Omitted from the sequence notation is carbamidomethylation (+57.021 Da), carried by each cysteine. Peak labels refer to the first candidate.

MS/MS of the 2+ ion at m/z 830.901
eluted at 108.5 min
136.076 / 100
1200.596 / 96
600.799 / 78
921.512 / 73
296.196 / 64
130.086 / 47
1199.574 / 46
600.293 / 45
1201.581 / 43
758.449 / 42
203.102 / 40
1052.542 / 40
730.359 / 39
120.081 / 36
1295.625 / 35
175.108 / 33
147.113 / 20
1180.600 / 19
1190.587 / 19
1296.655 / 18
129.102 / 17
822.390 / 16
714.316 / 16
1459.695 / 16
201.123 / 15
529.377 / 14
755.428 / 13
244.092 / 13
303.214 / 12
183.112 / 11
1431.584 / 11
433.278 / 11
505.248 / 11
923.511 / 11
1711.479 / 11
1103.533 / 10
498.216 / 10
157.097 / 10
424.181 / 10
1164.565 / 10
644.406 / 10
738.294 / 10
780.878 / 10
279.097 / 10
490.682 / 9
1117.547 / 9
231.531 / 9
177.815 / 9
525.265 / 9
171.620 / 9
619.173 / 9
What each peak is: y1-H2O at 129.102 | y1-NH3 at 130.086 | Imm-Y at 136.076 | y1 at 147.113 | a2 at 175.108 | b2 at 203.102 | y2 at 303.214 | y4 at 529.377 | y5 at 644.406 | y6 at 758.449 | p-NH3^2 at 822.390 | y7 at 921.512 | y8 at 1052.542 | y9 at 1180.600 | y10 at 1295.625
Sequence: TTYDQMYNDLLRK, probability 0.99
Modified residues: none | Formula: C72H113N19O24S | Calculated monoisotopic mass: 1659.7927 Da | Measured neutral mass: 1659.787 Da | Order not fixed by the main ion series: none

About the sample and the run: Biological source: Homo sapiens. Recorded for this sample: method: Q Exactive, LC-MS/MS. Enzyme: trypsin. The technique used to fragment the peptides was HCD.